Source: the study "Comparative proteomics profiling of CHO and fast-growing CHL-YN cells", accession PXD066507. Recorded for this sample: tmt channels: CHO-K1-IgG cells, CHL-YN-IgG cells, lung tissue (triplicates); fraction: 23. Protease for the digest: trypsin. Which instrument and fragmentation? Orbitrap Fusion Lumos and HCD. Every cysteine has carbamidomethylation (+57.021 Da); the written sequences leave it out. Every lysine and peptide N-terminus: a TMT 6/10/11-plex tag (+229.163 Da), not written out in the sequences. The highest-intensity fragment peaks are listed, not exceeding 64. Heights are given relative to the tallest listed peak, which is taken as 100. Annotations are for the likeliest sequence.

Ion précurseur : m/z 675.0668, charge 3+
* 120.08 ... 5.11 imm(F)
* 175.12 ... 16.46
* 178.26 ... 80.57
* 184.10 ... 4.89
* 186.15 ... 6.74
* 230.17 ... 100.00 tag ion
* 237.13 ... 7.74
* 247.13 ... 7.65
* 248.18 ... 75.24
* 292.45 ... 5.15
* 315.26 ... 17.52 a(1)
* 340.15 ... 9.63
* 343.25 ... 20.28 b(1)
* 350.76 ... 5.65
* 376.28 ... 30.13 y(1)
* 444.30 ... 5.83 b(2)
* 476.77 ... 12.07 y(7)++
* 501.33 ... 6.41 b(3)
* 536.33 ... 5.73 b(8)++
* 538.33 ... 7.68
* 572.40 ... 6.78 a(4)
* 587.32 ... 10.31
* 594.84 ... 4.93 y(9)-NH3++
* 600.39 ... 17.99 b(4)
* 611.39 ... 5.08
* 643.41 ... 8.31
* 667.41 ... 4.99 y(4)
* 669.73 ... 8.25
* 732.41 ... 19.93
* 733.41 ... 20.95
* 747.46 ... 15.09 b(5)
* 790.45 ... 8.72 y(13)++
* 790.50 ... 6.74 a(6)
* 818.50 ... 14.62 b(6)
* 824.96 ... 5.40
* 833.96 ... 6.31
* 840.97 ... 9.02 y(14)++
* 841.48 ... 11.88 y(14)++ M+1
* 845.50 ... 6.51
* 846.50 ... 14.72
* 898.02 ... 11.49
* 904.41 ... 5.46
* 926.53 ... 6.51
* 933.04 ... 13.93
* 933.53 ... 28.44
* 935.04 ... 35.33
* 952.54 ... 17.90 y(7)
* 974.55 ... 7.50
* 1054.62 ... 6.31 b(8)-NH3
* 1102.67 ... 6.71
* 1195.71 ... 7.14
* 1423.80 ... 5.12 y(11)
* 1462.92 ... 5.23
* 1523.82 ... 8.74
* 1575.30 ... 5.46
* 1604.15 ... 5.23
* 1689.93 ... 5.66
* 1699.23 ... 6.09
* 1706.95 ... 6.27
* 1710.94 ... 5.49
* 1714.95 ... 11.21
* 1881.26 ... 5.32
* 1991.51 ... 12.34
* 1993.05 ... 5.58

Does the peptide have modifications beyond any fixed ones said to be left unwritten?
No, there is none to report.

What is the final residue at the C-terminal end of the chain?
K = lysine.

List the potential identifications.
{"LTGVFAPRPSTGPHK": "secure"}